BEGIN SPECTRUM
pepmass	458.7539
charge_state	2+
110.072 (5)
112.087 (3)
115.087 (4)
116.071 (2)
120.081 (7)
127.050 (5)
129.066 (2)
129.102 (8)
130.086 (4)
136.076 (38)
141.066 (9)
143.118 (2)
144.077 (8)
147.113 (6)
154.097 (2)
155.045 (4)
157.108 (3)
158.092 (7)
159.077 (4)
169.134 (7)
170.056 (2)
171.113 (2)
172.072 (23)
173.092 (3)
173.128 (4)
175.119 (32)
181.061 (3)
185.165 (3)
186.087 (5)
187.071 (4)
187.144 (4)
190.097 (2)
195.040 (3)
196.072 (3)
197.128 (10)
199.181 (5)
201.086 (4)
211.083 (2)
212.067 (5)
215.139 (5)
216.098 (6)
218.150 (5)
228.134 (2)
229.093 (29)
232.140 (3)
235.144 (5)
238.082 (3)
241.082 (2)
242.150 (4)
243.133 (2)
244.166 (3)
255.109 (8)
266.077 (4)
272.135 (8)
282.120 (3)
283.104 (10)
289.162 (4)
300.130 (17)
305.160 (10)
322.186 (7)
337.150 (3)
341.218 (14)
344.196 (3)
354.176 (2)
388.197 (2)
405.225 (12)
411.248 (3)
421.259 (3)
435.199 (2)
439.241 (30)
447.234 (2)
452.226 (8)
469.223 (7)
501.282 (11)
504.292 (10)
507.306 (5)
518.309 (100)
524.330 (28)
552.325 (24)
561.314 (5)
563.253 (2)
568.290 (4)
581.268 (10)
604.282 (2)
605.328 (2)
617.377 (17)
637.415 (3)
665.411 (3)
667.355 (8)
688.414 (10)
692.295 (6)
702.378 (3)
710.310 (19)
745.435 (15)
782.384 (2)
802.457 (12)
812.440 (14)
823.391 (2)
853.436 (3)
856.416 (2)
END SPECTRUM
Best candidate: NGGAVPVFR (firm)
Modifications: none; Elemental formula: C41H65N13O11; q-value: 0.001; Neutral mass: 915.493 Da; Stretches of unproven order: none
Ions assigned: 175.12 y1, 322.19 y2, 421.26 y3, 518.31 y4, 617.38 y5, 688.41 y6, 745.44 y7, 802.46 y8, 172.07 b2, 229.09 b3, 300.13 b4, 157.11 y1-H2O, 158.09 y1-NH3, 305.16 y2-NH3, 501.28 y4-NH3, 155.05 b2-NH3, 211.08 b3-H2O, 212.07 b3-NH3, 282.12 b4-H2O, 283.10 b4-NH3, 144.08 a2, 272.14 a4, 129.07 internal GA, 143.12 internal AV-CO, 169.13 internal VP-CO, 171.11 internal AV, 186.09 internal GGA, 197.13 internal VP, 228.13 internal GAV, 344.20 internal PVF, 112.09 imm. R-NH3, 120.08 imm. F

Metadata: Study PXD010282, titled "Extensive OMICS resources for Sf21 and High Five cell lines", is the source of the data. Organisms in this study: Spodoptera frugiperda and Trichoplusia ni. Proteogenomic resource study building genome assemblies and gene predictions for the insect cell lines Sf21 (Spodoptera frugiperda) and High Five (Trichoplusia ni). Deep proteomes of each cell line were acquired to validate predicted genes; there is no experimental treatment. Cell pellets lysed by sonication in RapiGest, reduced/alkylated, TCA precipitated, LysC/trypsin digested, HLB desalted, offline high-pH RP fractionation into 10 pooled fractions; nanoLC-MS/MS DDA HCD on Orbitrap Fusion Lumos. Cleavage enzyme: trypsin. Peaks come from MaxQuant's processed lists, in which most multiply charged fragments are given as 1+.